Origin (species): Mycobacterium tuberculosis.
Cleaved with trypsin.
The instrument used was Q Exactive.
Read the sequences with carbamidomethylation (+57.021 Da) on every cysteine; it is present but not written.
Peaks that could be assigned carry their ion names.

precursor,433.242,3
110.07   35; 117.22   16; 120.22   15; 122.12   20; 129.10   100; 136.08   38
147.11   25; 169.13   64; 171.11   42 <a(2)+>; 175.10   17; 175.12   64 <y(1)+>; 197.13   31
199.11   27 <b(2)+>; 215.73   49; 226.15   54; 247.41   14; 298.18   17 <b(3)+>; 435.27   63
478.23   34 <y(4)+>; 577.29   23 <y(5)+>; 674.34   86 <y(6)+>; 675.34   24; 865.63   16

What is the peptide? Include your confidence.
TPVTPKPVTSDR
Probability correct: 99%

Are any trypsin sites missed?
Zero missed sites.

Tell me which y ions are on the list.
y1, y4, y5 and y6.

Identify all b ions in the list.
b2 and b3.

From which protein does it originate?
Phage holin family protein (A4S10_03834, A0A045KFU5), residues 152 to 163.